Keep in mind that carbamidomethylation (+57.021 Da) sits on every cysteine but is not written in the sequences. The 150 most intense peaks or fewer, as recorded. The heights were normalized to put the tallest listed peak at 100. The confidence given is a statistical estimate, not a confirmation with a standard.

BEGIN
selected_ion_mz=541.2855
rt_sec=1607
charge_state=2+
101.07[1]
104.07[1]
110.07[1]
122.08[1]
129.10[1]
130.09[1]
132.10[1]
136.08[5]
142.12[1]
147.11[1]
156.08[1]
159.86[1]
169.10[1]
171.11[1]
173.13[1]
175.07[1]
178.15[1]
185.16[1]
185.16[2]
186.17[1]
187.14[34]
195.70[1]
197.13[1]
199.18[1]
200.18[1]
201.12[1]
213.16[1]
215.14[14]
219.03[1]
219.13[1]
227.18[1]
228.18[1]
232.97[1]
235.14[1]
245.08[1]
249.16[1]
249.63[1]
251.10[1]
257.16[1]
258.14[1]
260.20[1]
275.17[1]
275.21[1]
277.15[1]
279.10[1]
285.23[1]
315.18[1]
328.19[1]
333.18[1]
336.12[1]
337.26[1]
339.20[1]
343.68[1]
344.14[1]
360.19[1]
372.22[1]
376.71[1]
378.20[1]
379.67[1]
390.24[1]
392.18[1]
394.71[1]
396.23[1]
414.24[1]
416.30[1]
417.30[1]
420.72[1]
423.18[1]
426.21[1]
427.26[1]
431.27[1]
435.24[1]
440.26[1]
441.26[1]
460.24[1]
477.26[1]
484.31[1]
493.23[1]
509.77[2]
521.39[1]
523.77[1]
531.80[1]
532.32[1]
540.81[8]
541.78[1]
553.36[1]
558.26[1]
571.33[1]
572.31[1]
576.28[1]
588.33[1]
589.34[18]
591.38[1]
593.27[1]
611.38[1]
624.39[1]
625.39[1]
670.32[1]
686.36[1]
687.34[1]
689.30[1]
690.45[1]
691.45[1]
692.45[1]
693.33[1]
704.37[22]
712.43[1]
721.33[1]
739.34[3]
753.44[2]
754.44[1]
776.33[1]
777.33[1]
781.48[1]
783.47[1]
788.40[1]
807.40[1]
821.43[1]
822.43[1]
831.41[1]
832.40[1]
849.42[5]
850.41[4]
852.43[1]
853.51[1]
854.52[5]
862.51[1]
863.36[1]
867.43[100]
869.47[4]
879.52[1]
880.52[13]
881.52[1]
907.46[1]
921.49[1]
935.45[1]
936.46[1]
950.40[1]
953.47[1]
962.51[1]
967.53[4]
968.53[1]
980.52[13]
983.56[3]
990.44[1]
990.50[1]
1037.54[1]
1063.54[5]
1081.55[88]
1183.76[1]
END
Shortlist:
* TLYDGTRQK [99%]
Monoisotopic mass: 1080.5564 Da | Share of listed intensity explained: 57% | Protein: Coiled-coil domain-containing protein 82 (CCDC82, Q8N4S0) | Measured neutral mass: 1080.556 Da | Order not shown by the fragments: none
Peaks accounted for: 147.11 y1, 275.17 y2, 431.27 y3, 532.32 y4, 589.34 y5, 704.37 y6, 867.43 y7, 980.52 y8, 215.14 b2, 378.20 b3, 493.23 b4, 807.40 b7, 129.10 y1-H2O, 130.09 y1-NH3, 257.16 y2-H2O, 258.14 y2-NH3, 414.24 y3-NH3, 571.33 y5-H2O, 572.31 y5-NH3, 686.36 y6-H2O, 687.34 y6-NH3, 343.68 y6-H2O²⁺, 849.42 y7-H2O, 850.41 y7-NH3, 962.51 y8-H2O, 197.13 b2-H2O, 360.19 b3-H2O, 187.14 a2, 249.16 internal LY-CO, 251.10 internal YD-CO, 277.15 internal LY, 279.10 internal YD, 315.18 internal GTR, 336.12 internal YDG, 392.18 internal LYD, 101.07 Q immonium, 136.08 Y immonium

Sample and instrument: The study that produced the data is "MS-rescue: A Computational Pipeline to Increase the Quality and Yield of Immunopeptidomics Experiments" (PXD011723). Sampled organism(s): Homo sapiens. The workflow contained no protease digestion step. Spectra were acquired on Orbitrap Fusion Lumos.